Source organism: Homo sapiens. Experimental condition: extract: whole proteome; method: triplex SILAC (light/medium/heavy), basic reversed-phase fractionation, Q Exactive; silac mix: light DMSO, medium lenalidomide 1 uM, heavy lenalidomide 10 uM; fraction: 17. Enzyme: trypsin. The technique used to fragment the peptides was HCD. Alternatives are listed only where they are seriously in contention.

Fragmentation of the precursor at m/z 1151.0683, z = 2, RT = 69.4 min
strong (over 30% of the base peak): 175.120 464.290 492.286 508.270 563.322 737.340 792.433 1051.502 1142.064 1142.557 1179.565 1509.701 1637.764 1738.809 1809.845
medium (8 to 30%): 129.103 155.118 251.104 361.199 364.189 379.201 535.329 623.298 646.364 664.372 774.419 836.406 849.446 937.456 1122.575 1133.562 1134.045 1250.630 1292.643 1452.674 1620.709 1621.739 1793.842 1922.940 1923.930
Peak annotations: [(175.12, "y1+"), (361.20, "y2+"), (508.27, "y3+"), (623.30, "y4+"), (737.34, "y5+"), (836.41, "y6+"), (937.46, "y7+"), (1051.50, "y8+"), (1179.57, "y9+"), (1292.64, "y10+"), (1452.67, "y11+"), (1509.70, "y12+"), (1637.76, "y13+"), (1738.81, "y14+"), (1809.85, "y15+"), (1922.94, "y16+"), (379.20, "b3+"), (492.29, "b4+"), (563.32, "b5+"), (664.37, "b6+"), (792.43, "b7+"), (849.45, "b8+"), (1122.58, "b10+"), (1250.63, "b11+"), (1793.84, "b16+"), (646.36, "b6-H2O+"), (774.42, "b7-H2O+"), (1923.93, "b17-NH3+"), (464.29, "a4+"), (535.33, "a5+"), (1142.06, "precursor-H2O++"), (1142.56, "precursor-NH3++"), (251.10, "internal SY"), (364.19, "internal SYI")]
Candidate: KSYIATQGC(cam)LQNTVNDFWR, probability 99%
Modified residues: carbamidomethylation on C9 | Molecular formula: C101H153N29O31S | Precursor mass error: +9.2 ppm | Matched intensity: 93% | Bond coverage: 16 of 18 | Protein match: Tyrosine-protein phosphatase non-receptor type 11 (PTPN11, Q06124) | Protein positions: 325-343 | Taxon: Homo sapiens | Measured neutral mass: 2300.122 Da